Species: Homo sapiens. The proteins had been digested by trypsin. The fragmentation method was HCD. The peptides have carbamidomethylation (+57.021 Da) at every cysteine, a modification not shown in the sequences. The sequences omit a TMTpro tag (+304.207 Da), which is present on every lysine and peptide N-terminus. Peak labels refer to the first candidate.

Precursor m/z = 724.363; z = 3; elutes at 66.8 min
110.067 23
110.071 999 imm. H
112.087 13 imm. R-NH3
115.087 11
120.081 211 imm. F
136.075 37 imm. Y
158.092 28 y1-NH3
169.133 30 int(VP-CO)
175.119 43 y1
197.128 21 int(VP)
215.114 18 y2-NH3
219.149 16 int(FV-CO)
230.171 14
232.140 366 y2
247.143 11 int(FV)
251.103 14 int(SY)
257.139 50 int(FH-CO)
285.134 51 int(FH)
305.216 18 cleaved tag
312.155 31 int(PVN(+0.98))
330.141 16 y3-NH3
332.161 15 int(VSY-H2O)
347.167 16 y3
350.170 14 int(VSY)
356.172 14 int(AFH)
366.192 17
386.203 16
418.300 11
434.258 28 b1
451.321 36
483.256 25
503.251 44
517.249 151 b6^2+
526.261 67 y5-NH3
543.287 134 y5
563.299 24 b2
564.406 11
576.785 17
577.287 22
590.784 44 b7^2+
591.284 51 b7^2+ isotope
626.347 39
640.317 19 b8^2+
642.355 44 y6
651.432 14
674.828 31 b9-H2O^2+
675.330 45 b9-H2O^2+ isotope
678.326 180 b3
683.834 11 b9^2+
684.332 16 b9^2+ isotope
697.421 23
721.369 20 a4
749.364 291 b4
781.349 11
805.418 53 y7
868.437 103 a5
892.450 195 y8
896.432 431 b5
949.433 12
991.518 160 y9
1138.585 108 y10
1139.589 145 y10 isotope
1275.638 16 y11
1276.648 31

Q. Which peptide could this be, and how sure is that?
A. {"EEDAFHFVSYVPVN(+0.98)GR": "99%"}

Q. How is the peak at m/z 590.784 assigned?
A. At m/z 590.784 the ion is b7^2+, which denotes the first 7 residues (EEDAFHF), charge 2+.

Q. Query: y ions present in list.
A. y1, y2, y3, y5, y6, y7, y8, y9, y10 and y11.